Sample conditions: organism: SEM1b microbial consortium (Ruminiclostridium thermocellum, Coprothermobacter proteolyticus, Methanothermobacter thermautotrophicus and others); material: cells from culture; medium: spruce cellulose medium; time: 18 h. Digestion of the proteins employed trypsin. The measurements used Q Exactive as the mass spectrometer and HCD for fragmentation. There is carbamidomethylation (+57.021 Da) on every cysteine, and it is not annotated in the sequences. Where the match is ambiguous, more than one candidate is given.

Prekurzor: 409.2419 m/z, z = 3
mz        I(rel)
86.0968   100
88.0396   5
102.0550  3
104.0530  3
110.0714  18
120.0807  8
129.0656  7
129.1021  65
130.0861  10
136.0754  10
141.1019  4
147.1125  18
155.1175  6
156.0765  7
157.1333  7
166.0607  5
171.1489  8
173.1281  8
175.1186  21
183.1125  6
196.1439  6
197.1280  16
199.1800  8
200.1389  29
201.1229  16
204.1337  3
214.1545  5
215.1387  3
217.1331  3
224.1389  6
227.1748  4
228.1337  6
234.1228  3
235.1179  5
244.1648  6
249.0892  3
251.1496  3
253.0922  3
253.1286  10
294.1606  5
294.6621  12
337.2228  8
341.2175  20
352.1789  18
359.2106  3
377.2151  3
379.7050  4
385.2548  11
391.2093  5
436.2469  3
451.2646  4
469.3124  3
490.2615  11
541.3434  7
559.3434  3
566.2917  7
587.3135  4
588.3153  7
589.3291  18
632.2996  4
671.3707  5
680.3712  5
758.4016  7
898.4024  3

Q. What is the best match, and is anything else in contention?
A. QIILSSDKPPK
P(correct): 0.90
Lower-ranked matches: QIIISSDKPPK 0.10
The I/L forms fit the peaks equally well.

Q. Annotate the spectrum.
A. 86.10 -> L/I immonium, 129.10 -> y1-H2O+, 341.22 -> y3+, 147.11 -> y1+, 130.09 -> y1-NH3+, 337.22 -> b3-H2O+, 758.40 -> y7+, 224.14 -> b2-H2O+, 244.16 -> y2+, 214.15 -> a2+, 88.04 -> D immonium, 671.37 -> y6+, 379.71 -> y7++, 469.31 -> y4+, 436.25 -> y8++

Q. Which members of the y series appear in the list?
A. y1, y2, y3, y4, y6, y7 and y8.

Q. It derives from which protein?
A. Chromosomal replication initiator protein DnaA (dnaA, A3DHZ4, Acetivibrio thermocellus), residues 238 to 248 (shared; other genes: 1).

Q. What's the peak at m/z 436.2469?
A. The annotation at m/z 436.2469 is y8++, which stands for the last 8 residues (LSSDKPPK), charge 2+.